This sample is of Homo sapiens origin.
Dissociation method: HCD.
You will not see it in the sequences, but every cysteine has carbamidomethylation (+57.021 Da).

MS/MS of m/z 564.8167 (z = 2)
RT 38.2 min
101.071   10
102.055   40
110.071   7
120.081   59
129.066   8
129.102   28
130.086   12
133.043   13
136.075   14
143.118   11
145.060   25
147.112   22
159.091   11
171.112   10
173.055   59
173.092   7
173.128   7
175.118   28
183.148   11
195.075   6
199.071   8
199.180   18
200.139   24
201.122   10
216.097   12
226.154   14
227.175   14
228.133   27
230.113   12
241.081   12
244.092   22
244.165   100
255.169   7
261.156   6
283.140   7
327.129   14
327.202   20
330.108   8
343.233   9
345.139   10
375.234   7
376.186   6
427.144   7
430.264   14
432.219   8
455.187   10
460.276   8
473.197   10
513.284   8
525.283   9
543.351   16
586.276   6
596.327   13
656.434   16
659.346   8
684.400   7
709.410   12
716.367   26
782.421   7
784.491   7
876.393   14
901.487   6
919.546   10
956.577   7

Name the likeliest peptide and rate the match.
{"[+43.0058]-EATQILSVPK": "99%"}

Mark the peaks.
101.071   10 immonium Q
102.055   40 immonium E
110.071   7 none
120.081   59 none
129.066   8 none
129.102   28 y1-18
130.086   12 y1-17
133.043   13 none
136.075   14 none
143.118   11 none
145.060   25 a1
147.112   22 y1
159.091   11 none
171.112   10 none
173.055   59 b1
173.092   7 none
173.128   7 none
175.118   28 none
183.148   11 none
195.075   6 none
199.071   8 none
199.180   18 none
200.139   24 none
201.122   10 none
216.097   12 a2
226.154   14 y2-18
227.175   14 none
228.133   27 none
230.113   12 none
241.081   12 none
244.092   22 b2
244.165   100 y2
255.169   7 none
261.156   6 none
283.140   7 none
327.129   14 b3-18
327.202   20 none
330.108   8 none
343.233   9 y3
345.139   10 b3
375.234   7 none
376.186   6 none
427.144   7 none
430.264   14 y4
432.219   8 none
455.187   10 b4-18
460.276   8 none
473.197   10 b4
513.284   8 none
525.283   9 none
543.351   16 y5
586.276   6 b5
596.327   13 none
656.434   16 y6
659.346   8 none
684.400   7 none
709.410   12 none
716.367   26 none
782.421   7 none
784.491   7 y7
876.393   14 none
901.487   6 none
919.546   10 none
956.577   7 y9

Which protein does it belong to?
Lamina-associated polypeptide 2, isoform alpha (TMPO, P42166), residues 526 to 535.

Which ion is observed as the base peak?
For m/z 244.165, the assignment is y2: the last 2 residues (PK), charge 1+.

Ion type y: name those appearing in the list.
y1, y2, y3, y4, y5, y6, y7 and y9.

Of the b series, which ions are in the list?
b1, b2, b3, b4 and b5.